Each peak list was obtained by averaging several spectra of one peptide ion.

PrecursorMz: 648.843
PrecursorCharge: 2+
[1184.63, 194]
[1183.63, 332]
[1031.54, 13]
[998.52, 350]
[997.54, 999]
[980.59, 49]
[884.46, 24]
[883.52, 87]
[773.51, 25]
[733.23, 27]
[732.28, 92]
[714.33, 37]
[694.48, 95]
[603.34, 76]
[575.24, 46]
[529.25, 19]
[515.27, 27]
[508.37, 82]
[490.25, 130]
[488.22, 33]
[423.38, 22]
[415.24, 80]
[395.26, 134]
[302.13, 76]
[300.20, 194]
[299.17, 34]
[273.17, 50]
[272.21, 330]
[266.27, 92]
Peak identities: 266.27 is y2 +L[+6.0201]K; 395.26 is y3 +E; 508.37 is y4 +L; 694.48 is y6 +DA; 997.54 is y9 +DST; 1183.63 is y10 +W; 300.20 is b2 +IW; 415.24 is b3 +D; 603.34 is b5 +ST; 1031.54 is b9; 980.59 is y9-NH3; 272.21 is a2; 575.24 is a5; 490.25 is y9-H2O²⁺ or y4-H2O; 998.52 is y9 13C; 1184.63 is y10 13C
Best hit: IWDSTDALEL[+6.0201]K [99%]
Mods: a heavy SILAC label on L10; Formula: C52[13C]6H91N13O20; Calculated monoisotopic mass: 1295.6705 Da; Bonds covered: 7 of 10; Protein match: Dihydrolipoyl dehydrogenase (lpdA, P0A9P0); Protein positions: 162-172; Organism: Escherichia coli

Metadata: This sample is of Escherichia coli origin. Note that fragmentation was by HCD. Fragment tolerance: 0.5 m/z.